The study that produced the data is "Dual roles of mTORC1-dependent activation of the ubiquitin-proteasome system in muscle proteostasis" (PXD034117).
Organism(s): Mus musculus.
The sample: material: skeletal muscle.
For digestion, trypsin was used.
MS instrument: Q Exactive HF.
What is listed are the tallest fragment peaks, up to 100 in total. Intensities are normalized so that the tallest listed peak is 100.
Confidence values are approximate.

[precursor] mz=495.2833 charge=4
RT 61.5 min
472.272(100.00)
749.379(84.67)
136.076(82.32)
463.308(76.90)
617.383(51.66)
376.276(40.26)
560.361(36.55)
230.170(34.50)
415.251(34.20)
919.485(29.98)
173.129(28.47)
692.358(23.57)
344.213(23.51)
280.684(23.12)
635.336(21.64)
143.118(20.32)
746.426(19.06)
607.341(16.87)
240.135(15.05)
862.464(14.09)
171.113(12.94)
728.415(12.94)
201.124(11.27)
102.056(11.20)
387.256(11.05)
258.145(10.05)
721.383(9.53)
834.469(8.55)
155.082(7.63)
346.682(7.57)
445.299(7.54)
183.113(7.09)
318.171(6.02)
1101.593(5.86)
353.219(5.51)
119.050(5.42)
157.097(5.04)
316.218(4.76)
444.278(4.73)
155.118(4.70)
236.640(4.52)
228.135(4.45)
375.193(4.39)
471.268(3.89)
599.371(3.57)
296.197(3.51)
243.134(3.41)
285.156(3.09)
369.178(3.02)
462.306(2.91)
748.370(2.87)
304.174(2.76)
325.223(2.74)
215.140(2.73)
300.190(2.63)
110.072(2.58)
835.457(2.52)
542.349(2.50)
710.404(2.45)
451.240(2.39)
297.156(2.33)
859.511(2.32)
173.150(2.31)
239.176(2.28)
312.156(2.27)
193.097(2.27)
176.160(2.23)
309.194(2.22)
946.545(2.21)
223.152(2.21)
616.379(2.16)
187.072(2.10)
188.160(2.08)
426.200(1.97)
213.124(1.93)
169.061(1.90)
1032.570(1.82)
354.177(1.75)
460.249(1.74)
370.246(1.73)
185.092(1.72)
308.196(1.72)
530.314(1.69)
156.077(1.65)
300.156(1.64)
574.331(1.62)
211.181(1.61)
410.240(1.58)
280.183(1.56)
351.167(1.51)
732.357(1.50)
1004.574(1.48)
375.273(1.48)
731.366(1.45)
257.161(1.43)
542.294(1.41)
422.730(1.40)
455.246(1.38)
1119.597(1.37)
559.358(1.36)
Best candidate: [TMT6plex]-NAGYGGLGLSIEGPSK[TMT6plex]
Match confidence: firm
Modifications: a TMT 6/10/11-plex tag on the N-terminus and a TMT 6/10/11-plex tag on K16; Monoisotopic mass: 1977.0937 Da; Intensity explained: 89%; Backbone bonds with an ion: 15 of 15; Organism: Mus musculus
Annotation:
| m/z | ion |
|---|---|
| 102.056 | immonium E |
| 136.076 | immonium Y |
| 143.118 | internal GL-CO |
| 155.082 | internal GP |
| 157.097 | internal PS-CO |
| 169.061 | internal EG-H2O |
| 171.113 | internal GL |
| 173.129 | internal LS-CO |
| 183.113 | internal LS-H2O |
| 185.092 | internal PS |
| 187.072 | internal EG |
| 201.124 | internal LS |
| 215.140 | internal IE-CO |
| 223.152 | y2-H2O²⁺ |
| 228.135 | internal GGL |
| 230.170 | whole tag |
| 240.135 | internal GLS-H2O |
| 243.134 | internal IE |
| 258.145 | internal GLS |
| 280.684 | y3²⁺ |
| 285.156 | internal GGLG |
| 300.156 | internal IEG |
| 300.190 | y4-H2O²⁺ |
| 309.194 | y4²⁺ |
| 316.218 | a1 |
| 344.213 | b1 |
| 376.276 | y1 |
| 387.256 | a2 |
| 415.251 | b2 |
| 444.278 | a3 |
| 445.299 | y2-H2O |
| 455.246 | b3-NH3 |
| 463.308 | y2 |
| 472.272 | b3 |
| 530.314 | y8²⁺ |
| 542.349 | y3-H2O |
| 560.361 | y3 |
| 599.371 | y4-H2O |
| 607.341 | a4 |
| 617.383 | y4 |
| 635.336 | b4 |
| 692.358 | b5 |
| 721.383 | a6 |
| 728.415 | y5-H2O |
| 731.366 | b6-H2O |
| 732.357 | b6-NH3 |
| 746.426 | y5 |
| 749.379 | b6 |
| 834.469 | a7 |
| 859.511 | y6 |
| 862.464 | b7 |
| 919.485 | b8 |
| 946.545 | y7 |
| 1004.574 | a9 |
| 1032.570 | b9 |
| 1101.593 | b10-H2O |
| 1119.597 | b10 |